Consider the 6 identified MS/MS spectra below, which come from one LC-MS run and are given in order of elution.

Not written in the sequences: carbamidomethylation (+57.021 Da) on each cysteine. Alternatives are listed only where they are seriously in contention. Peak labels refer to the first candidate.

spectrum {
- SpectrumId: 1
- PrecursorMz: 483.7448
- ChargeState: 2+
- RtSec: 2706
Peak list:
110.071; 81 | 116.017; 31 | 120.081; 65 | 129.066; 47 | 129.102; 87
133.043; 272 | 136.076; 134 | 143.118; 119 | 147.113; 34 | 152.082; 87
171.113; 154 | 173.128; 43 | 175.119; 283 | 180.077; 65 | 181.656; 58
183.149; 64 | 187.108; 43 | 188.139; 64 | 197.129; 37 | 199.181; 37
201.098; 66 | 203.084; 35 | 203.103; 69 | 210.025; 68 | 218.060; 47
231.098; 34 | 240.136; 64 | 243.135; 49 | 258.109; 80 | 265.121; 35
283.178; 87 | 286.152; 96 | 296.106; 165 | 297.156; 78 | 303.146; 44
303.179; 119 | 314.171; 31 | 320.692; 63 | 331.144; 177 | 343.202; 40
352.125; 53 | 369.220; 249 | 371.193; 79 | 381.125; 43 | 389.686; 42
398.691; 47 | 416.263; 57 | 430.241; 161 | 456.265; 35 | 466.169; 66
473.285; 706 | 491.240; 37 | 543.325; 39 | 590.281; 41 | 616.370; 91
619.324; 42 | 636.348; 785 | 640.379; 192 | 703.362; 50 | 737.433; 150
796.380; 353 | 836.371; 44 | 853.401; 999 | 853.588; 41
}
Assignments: 175.119 [y1]; 303.179 [y2]; 416.263 [y3]; 473.285 [y4]; 636.348 [y5]; 796.380 [y6]; 398.691 [y6++]; 853.401 [y7]; 171.113 [b2]; 331.144 [b3]; 286.152 [y2-NH3]; 619.324 [y5-NH3]; 836.371 [y7-NH3]; 143.118 [a2]; 303.146 [a3]; 218.060 [internal GC]; 381.125 [internal GCY]; 133.043 [imm. C(cam)]; 136.076 [imm. Y]
Candidate: LGCYGIQR (99%)
Probably mixed in: TEPPLPGTR/2 at m/z 484.27, with 231.098 [b2]; 430.241 [y4]; 543.325 [y5]; 640.379 [y6]; 737.433 [y7]

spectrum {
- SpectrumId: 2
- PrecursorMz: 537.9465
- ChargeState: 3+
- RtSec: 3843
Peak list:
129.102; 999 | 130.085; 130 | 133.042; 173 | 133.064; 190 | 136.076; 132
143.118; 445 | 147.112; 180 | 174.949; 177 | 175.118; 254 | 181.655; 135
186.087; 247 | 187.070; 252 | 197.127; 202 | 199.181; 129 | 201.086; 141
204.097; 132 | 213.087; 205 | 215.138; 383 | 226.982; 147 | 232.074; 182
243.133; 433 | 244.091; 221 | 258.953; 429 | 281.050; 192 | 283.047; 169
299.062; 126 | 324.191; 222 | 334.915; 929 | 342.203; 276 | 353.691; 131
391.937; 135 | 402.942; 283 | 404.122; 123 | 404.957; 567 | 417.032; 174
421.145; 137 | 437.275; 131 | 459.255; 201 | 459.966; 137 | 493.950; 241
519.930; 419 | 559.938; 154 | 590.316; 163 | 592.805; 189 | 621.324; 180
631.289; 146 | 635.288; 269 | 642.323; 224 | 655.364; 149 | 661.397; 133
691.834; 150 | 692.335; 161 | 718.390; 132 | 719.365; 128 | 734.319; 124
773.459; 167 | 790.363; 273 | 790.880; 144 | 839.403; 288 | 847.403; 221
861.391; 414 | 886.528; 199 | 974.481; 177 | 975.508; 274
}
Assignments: 175.118 [y1]; 790.363 [y8]; 861.391 [y9]; 974.481 [y10]; 592.805 [y12++]; 621.324 [y13++]; 719.365 [b16++]; 143.118 [a2]; 136.076 [imm. Y]
Candidate: GLAEGPLIAGGHSYGGR (90%)

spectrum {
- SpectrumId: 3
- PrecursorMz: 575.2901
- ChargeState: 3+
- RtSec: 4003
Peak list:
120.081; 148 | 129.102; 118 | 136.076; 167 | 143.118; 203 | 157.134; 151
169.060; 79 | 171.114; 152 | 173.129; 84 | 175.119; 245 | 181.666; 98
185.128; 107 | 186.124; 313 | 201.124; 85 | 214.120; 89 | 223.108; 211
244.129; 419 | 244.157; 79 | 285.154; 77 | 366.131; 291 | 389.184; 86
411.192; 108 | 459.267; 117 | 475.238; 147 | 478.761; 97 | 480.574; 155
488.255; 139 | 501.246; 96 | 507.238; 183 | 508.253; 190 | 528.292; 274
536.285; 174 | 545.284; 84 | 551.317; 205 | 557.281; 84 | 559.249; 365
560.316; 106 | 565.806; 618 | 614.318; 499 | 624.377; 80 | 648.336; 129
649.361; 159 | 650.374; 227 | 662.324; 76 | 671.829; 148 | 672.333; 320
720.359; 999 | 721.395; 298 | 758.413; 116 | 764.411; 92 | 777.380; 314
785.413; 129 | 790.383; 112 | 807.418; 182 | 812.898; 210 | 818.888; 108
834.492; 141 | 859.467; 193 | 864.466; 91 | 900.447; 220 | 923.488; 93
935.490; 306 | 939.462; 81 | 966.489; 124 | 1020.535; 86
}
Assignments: 175.119 [y1]; 501.246 [y5]; 478.761 [y8++]; 528.292 [y9++]; 614.318 [y11++]; 671.829 [y12++]; 720.359 [y13++]; 480.574 [y13+++]; 777.380 [y14++]; 812.898 [y15++]; 171.114 [b2]; 285.154 [b3]; 143.118 [a2]
Candidate: VANPDGDVLWRPGGDR (99%)
Probably mixed in: SYDILPDDGR/2 at m/z 575.77, with 366.131 [b3]; 559.249 [y5]; 672.333 [y6]; 785.413 [y7]; 900.447 [y8]

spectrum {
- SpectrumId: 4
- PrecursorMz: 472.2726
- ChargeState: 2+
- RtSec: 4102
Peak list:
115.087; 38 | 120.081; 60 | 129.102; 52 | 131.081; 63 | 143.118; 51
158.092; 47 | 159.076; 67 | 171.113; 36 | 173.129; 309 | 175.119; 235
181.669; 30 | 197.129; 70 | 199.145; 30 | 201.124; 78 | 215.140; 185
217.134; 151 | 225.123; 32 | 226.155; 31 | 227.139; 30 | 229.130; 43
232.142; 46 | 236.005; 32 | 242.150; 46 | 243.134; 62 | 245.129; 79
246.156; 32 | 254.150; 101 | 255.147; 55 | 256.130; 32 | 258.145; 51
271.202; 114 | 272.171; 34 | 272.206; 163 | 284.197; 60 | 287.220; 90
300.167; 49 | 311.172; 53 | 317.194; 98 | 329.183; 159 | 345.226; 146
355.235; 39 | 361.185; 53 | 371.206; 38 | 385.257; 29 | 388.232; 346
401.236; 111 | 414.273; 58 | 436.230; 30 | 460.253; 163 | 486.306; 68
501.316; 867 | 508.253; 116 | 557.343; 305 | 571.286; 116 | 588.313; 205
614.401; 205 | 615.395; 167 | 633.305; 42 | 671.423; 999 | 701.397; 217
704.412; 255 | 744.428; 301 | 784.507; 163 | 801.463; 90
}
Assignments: 175.119 [y1]; 272.171 [y2]; 385.257 [y3]; 486.306 [y4]; 557.343 [y5]; 704.412 [y6]; 801.463 [y7]; 401.236 [y7++]; 158.092 [y1-NH3]; 255.147 [y2-NH3]; 115.087 [a2]; 120.081 [imm. F]
Candidate: AAPFATLPR (99%)
Probably mixed in: ASLGIIAAAR/2 at m/z 471.79, with 159.076 [b2]; 246.156 [y2]; 317.194 [y3]; 329.183 [b4]; 388.232 [y4]; 501.316 [y5]; 614.401 [y6]; 671.423 [y7]; 784.507 [y8]

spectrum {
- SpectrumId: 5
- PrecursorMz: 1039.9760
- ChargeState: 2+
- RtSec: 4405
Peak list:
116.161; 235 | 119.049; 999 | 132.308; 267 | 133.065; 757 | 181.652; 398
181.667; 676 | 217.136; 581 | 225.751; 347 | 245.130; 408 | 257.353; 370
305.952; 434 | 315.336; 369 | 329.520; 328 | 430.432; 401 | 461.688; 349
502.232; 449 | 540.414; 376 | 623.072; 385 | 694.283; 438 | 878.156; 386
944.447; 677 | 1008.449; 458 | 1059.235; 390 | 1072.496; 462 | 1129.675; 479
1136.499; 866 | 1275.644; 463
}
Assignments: 694.283 [y5]; 1008.449 [y8]; 1136.499 [y9]; 245.130 [b2]; 502.232 [b4]; 944.447 [y8-CH4SO]; 1072.496 [y9-CH4SO]; 217.136 [a2]
Candidate: MLEQVNDIQSNIDQM[Oxidation]ER (90%)

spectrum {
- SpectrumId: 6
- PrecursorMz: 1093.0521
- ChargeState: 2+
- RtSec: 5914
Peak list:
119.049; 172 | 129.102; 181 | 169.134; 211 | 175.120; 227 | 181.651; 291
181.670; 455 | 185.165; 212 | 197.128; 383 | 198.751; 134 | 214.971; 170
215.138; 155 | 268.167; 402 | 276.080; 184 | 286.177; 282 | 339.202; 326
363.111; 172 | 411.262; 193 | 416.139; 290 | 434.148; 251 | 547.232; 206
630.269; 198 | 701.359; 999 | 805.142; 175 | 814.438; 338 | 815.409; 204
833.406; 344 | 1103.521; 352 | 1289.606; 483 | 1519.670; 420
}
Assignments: 175.120 [y1]; 701.359 [y7]; 814.438 [y8]; 1103.521 [y10]; 1289.606 [y11]; 1519.670 [y13]; 286.177 [b3]; 268.167 [b3-H2O]; 339.202 [b4-H2O]; 169.134 [internal PV-CO]; 197.128 [internal PV]; 215.138 [internal IT]; 411.262 [internal PVIT]
Candidate: LATAPVITEWCELPTGSSPR (90%)

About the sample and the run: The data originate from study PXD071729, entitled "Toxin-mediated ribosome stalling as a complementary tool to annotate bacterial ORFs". Organism of origin: Mycobacterium tuberculosis H37Rv. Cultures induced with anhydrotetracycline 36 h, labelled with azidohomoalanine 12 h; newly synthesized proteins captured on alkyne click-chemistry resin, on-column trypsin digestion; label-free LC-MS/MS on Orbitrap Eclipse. Digested with trypsin. Mass spectrometer used: Orbitrap Eclipse.